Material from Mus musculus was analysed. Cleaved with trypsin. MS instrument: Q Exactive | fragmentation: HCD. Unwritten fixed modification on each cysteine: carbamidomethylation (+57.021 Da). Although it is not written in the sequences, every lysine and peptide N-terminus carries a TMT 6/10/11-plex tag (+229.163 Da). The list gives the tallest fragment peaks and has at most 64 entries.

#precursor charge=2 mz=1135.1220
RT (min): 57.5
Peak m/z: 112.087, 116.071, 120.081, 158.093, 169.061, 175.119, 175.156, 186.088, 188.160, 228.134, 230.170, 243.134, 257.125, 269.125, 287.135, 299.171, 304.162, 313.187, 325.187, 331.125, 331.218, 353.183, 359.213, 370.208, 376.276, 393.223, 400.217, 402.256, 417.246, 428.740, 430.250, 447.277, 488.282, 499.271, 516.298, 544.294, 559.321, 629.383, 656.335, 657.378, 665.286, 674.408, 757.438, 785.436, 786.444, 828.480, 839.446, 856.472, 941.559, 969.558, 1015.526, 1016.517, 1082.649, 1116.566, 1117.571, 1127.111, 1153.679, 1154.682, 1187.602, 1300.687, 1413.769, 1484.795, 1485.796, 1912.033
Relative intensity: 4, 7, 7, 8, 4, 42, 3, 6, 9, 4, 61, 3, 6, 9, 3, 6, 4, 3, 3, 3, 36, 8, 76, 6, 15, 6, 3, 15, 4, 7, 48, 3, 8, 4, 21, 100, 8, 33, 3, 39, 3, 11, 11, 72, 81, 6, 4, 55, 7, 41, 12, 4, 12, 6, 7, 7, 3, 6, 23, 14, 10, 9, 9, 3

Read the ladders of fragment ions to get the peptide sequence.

The precursor at m/z 1135.1220 with charge 2+ has a neutral mass of 2268.229 Da.

y ions read from the C-terminal end; the starting point is water plus a proton (19.018):
y1 175.119: +156.101 = R
y2 304.162: +129.043 = E
y3 417.246: +113.084 = L/I
y4 488.282: +71.036 = A
y5 559.321: +71.039 = A
y7 786.444: +227.123 = a mass that would fit A + R, or L/I + N, or Q + V
y? 1015.526: +229.082 = a mass that would fit D + N
y? 1116.566: +101.040 = T
y? 1187.602: +71.036 = A
y? 1300.687: +113.085 = L/I
y? 1413.769: +113.082 = L/I
y? 1484.795: +71.026 = A
End of the y ladder to MH+: 784.44 = an unread stretch

b series (read from the N-terminus; start 1.007, a proton):
b1 359.213: +358.206 = E with the terminal +229.16
b2 430.250: +71.037 = A
b3 544.294: +114.044 = N
b4 657.378: +113.084 = L/I
b5 785.436: +128.058 = Q
b6 856.472: +71.036 = A
b7 969.558: +113.086 = L/I
b8 1082.649: +113.091 = L/I
b9 1153.679: +71.030 = A

These steps get as far as EANLQALLAT{229.082}{227.123}AALER, leaving the gaps open. Any L could be I.

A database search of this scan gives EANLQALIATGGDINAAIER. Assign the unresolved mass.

229.082 Da is GGD, whose residues add up to 229.070.
227.123 Da is IN, whose residues add up to 227.127.
The whole peptide comes to 2268.228 Da, against 2268.229 measured.

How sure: confident
Peak identities: 112.087 = immonium R-NH3 | 158.093 = y1-NH3 | 175.119 = y1 | 186.088 = int. AN | 228.134 = int. NL | 230.170 = tag ion | 243.134 = int. IE | 257.125 = int. NAA | 287.135 = y2-NH3 | 299.171 = int. ANL | 304.162 = y2 | 313.187 = int. LQA | 331.125 = int. TGGD | 331.218 = a1 | 359.213 = b1 | 370.208 = int. INAA | 400.217 = y3-NH3 | 402.256 = a2 | 417.246 = y3 | 430.250 = b2 | 488.282 = y4 | 516.298 = a3 | 544.294 = b3 | 559.321 = y5 | 629.383 = a4 | 656.335 = y6-NH3 | 657.378 = b4 | 757.438 = a5 | 785.436 = b5 | 786.444 = y7 | 828.480 = a6 | 839.446 = b6-NH3 | 856.472 = b6 | 941.559 = a7 | 969.558 = b7 | 1015.526 = y10 | 1082.649 = b8 | 1116.566 = y11 | 1117.571 = y11 iso1 | 1153.679 = b9 | 1187.602 = y12 | 1300.687 = y13 | 1413.769 = y14 | 1484.795 = y15 | 1485.796 = y15 iso1